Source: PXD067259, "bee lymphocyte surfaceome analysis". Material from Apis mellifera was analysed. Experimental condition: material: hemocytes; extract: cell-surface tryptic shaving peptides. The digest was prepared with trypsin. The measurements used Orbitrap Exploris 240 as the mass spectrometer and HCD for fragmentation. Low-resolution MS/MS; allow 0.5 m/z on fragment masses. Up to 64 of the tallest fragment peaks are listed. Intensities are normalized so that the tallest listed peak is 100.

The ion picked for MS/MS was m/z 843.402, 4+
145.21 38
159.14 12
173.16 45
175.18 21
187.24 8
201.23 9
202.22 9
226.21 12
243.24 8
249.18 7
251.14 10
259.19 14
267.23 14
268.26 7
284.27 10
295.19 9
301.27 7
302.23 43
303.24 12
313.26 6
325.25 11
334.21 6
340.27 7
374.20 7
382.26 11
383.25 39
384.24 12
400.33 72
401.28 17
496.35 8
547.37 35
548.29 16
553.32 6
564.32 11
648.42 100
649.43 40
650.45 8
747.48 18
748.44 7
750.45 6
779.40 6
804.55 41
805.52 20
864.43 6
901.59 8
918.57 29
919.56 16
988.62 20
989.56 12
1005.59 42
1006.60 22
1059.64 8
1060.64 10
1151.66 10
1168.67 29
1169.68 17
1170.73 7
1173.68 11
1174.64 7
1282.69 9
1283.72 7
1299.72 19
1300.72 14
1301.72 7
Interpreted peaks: 175.18: y1 +R, 303.24: y2 +Q, 400.33: y3 +P, 547.37: y4 +F, 648.42: y5 +T, 747.48: y6 +V, 374.20: y6 2+, 804.55: y7 +G, 918.57: y8 +N, 1005.59: y9 +S, 1168.67: y10 +Y, 1299.72: y11 +M, 173.16: b2 +TA, 302.23: b3 +E, 564.32: b5 +FD, 750.45: b6 +W, 864.43: b7 +N, 382.26: y3-H2O, 383.25: y3-NH3, 901.59: y8-NH3, 988.62: y9-NH3, 1151.66: y10-NH3, 1282.69: y11-NH3, 284.27: b3-H2O, 145.21: a2, 159.14: imm(W), 384.24: y3-NH3 M+1, 401.28: y3 M+1, 548.29: y4 M+1, 649.43: y5 M+1, 748.44: y6 M+1, 805.52: y7 M+1, 919.56: y8 M+1, 989.56: y9-NH3 M+1, 1006.60: y9 M+1, 1169.68: y10 M+1, 1283.72: y11-NH3 M+1, 1300.72: y11 M+1
Possible peptides:
- TAEFDWNKPINSGFYSTIMYSNGVTFPQR [99%]
Elemental formula: C154H220N38O46S
Theoretical neutral mass: 3369.5765 Da
Protein: Hexamerin 70c (Hex70c, A0A8U1C2Y4)
Protein's organism: Apis mellifera
Precursor neutral mass: 3369.579 Da
Residues the ladder does not order: T1-A2, F4-D5, K8-I18